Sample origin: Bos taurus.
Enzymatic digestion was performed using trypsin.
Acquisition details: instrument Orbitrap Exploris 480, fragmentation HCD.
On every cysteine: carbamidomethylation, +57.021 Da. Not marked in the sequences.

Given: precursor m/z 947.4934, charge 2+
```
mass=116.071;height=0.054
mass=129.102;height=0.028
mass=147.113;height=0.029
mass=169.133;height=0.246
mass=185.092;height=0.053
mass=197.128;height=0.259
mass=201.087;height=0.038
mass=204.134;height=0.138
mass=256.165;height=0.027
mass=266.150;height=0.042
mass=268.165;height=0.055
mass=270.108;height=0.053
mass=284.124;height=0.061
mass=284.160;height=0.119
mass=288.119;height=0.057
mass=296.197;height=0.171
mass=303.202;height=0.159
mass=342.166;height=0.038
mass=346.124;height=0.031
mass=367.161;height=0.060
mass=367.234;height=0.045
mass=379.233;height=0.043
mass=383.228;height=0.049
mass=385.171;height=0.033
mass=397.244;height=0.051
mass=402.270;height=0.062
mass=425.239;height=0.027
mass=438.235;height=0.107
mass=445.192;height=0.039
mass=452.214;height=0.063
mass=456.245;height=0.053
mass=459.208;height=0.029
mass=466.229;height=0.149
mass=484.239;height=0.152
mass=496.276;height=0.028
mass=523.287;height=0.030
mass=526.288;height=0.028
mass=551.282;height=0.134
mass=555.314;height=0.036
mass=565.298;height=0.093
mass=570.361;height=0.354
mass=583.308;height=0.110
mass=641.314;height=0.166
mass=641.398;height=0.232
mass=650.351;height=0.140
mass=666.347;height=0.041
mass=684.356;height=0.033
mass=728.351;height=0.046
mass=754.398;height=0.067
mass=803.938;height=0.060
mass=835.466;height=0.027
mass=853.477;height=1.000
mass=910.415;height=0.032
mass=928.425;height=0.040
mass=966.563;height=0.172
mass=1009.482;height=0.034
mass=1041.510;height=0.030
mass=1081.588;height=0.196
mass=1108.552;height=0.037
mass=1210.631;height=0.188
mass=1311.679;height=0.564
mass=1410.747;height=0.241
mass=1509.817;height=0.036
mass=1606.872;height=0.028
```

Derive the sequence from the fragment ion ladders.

Since the precursor at m/z 947.4934 has charge 2+, its neutral mass is 1892.972 Da.

y series (read from the C-terminus; start 19.018, water plus a proton):
y1 147.113: +128.095 = K
y2 204.134: +57.021 = G
y3 303.202: +99.068 = V
y4 402.270: +99.068 = V
y6 570.361: +168.091 = a gap consistent with A + P
y7 641.398: +71.037 = A
y9 853.477: +212.079 = a gap consistent with D + P
y10 966.563: +113.086 = L/I
y11 1081.588: +115.025 = D
y12 1210.631: +129.043 = E
y13 1311.679: +101.048 = T
y14 1410.747: +99.068 = V
y15 1509.817: +99.070 = V
y16 1606.872: +97.055 = P
Intact peptide (MH+) less the final y ion: 287.11 = a gap consistent with T + W

For the b series, read from the N-terminus and start from a proton (1.007):
b2 201.087: +200.080 = a gap consistent with A + E
b3 288.119: +87.032 = S
b4 385.171: +97.052 = P
b5 484.239: +99.068 = V
b6 583.308: +99.069 = V
b7 684.356: +101.048 = T
b9 928.425: +244.069 = a gap consistent with D + E, or M(+15.99) + P
b10 1041.510: +113.085 = L/I

Combined: [gap 200.080]SPVVTEDL[gap 212.079]A[gap 168.091]VVGK. These steps give only the mass of each gap. L stands for leucine or isoleucine, which have the same mass.

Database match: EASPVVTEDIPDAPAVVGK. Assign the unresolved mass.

EA accounts for the 200.080 gap (calc. 200.080).
PD accounts for the 212.079 gap (calc. 212.080).
PA accounts for the 168.091 gap (calc. 168.090).
Calculated mass 1892.973 Da; observed 1892.972 Da.

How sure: confident
Peak annotations: 853.477 [y9]; 1311.679 [y13]; 570.361 [y6]; 197.128 [int. PV]; 169.133 [int. PV-CO]; 1410.747 [y14]; 641.398 [y7]; 1081.588 [y11]; 1210.631 [y12]; 966.563 [y10]; 296.197 [int. PVV]; 641.314 [int. PVVTED]; 303.202 [y3]; 484.239 [b5]; 466.229 [b5-H2O]; 204.134 [y2]; 551.282 [int. PDAPAV]; 284.160 [int. SPV]; 583.308 [b6]; 565.298 [b6-H2O]; 452.214 [int. PDAPA]; 402.270 [y4]; 284.124 [int. PDA]; 367.161 [b4-H2O]; 803.938 [y16^2+]; 288.119 [b3]; 268.165 [int. PAV]; 185.092 [int. SP]; 456.245 [a5]; 270.108 [b3-H2O]; 397.244 [int. PVVT]; 383.228 [int. SPVV]; 367.234 [int. PAVV]; 266.150 [int. SPV-H2O]; 666.347 [b7-H2O]; 928.425 [b9]; 445.192 [int. VTED]; 201.087 [b2]; 555.314 [a6]; 1509.817 [y15]; 684.356 [b7]; 385.171 [b4]; 910.415 [b9-H2O]; 346.124 [int. TED]; 1041.510 [b10]; 459.208 [int. TEDI]; 147.113 [y1]; 1606.872 [y16]; 526.288 [int. PVVTE]; 129.102 [y1-H2O]; 256.165 [int. VVG]; 835.466 [y9-H2O]